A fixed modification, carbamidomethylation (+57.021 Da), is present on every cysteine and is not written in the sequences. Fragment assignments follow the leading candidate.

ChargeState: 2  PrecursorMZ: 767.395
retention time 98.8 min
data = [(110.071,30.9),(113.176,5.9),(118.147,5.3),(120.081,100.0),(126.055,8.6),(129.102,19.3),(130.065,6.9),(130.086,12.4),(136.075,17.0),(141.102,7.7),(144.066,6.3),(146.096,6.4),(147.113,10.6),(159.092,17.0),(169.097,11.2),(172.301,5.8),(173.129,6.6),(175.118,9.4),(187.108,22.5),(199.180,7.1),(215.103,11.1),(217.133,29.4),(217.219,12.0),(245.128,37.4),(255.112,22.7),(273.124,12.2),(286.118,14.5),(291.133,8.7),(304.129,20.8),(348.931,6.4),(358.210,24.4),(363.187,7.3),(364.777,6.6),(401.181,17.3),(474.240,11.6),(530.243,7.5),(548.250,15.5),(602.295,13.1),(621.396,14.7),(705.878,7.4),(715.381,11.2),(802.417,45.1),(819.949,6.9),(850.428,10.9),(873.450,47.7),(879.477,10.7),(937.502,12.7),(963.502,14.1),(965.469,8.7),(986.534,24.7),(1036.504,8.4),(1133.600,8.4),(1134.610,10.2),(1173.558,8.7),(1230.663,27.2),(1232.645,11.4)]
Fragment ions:
120.081  F immonium
175.118  y1
217.133  internal FP-CO
245.128  internal FP
286.118  b2-H2O
304.129  b2
358.210  internal PFL
401.181  b3
474.240  y4
530.243  b4-H2O
548.250  b4
602.295  y5
715.381  y6
802.417  y7
873.450  y8
986.534  y9
1133.600  y10
1134.610  y10 isotope
1230.663  y11
Interpretation: [+27.9949]-QFPFLASIQNQGR (prob. 85%); alternatively another sequence or form (prob. 15%)
PTMs: formylation on the N-terminus
Chemical formula: C69H104N20O20
Calculated mass: 1532.7736 Da
Explained intensity: 54%
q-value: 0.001
Species: Homo sapiens

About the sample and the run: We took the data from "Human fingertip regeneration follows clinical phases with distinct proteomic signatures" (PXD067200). The sample derives from Homo sapiens. Experimental condition: material: wound fluid; clinical group: fingertip amputation wound; treatment: silicone finger cap. The enzyme used for digestion was trypsin. The instrument was Q Exactive HF.